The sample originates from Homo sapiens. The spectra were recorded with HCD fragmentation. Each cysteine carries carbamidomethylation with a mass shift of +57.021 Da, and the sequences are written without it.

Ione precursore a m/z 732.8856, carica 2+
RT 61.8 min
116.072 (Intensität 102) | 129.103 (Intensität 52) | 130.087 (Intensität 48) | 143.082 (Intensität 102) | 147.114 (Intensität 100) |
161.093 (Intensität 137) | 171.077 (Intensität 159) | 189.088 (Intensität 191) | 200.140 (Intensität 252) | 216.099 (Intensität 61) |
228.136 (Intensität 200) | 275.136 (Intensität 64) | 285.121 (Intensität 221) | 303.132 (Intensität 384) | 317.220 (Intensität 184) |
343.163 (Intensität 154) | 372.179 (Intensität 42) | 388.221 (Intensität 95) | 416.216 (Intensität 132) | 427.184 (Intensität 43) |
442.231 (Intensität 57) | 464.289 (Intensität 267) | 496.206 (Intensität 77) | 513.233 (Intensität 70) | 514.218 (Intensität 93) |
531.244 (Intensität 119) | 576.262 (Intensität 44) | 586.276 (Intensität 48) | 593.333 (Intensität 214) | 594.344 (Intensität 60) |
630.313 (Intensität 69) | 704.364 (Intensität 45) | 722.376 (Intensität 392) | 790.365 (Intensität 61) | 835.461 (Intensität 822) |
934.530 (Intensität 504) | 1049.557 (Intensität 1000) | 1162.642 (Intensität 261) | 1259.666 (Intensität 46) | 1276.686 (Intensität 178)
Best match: STNLDVLEEFGIK
Assignment confidence: 0.99
Mods: none
Chemical formula: C65H105N15O23
Mass error: +4.0 ppm
Explained intensity: 93%
Protein match: Dual specificity protein phosphatase 6 (DUSP6, Q16828)
Precursor neutral mass: 1463.757 Da
Fragment assignments: {"y1-H2O": 129.103, "y1-NH3": 130.087, "y1": 147.114, "a2": 161.093, "b2-H2O": 171.077, "b2": 189.088, "internal NL-CO": 200.140, "internal TN": 216.099, "internal NL": 228.136, "a3": 275.136, "b3-H2O": 285.121, "b3": 303.132, "y3": 317.220, "internal NLD": 343.163, "internal LEE": 372.179, "a4": 388.221, "b4": 416.216, "internal NLDV": 442.231, "y4": 464.289, "b5-H2O": 513.233, "b5-NH3": 514.218, "b5": 531.244, "y5": 593.333, "b6": 630.313, "y6-H2O": 704.364, "y6": 722.376, "y7": 835.461, "y8": 934.530, "y9": 1049.557, "y10": 1162.642, "y11-NH3": 1259.666, "y11": 1276.686}